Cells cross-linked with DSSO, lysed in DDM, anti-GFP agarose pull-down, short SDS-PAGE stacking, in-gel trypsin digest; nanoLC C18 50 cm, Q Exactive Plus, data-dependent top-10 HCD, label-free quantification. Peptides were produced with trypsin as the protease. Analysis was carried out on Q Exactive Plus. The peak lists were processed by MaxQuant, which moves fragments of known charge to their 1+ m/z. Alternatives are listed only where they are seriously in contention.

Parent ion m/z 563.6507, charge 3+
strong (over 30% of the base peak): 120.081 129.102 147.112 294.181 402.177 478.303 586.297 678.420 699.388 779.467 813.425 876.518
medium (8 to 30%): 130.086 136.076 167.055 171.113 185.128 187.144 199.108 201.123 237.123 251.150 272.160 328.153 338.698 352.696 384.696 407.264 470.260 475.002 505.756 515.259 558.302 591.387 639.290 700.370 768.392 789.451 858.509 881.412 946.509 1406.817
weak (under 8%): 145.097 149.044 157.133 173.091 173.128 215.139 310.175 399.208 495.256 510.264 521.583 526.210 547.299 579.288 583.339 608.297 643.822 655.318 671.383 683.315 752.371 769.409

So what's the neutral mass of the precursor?
That works out to 1687.930 Da: (m/z − 1.00728) × 3.

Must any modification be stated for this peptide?
No, none.

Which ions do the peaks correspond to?
y8 876.518; y6 678.420; Imm-F 120.081; b5 586.297; b7 813.425; b3 402.177; y2 294.181; y4 478.303; y1 147.112; y7 779.467; y1-H2O 129.102; b6 699.388; internal-PT-CO 171.113; b4 515.259; y1-NH3 130.086; a2 237.123; y8-H2O 858.509; y3 407.264; Imm-Y 136.076; internal-SIA 272.160; y13-H2O 1406.817; internal-HL 251.150; internal-PT 199.108; a5 558.302; internal-PTSIA 470.260; internal-LA 185.128; internal-SI 201.123; y5 591.387; internal-SI-CO 173.128; internal-LA-CO 157.133; a6 671.383

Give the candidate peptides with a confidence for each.
1) TYHLALNPTSIALFK - confident

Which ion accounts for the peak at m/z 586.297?
The ion at m/z 586.297 is b5, corresponding to the first 5 residues (TYHLA), charge 1+.

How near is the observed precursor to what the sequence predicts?
The calculated m/z comes out at 563.6505, for an error of +0.3 ppm.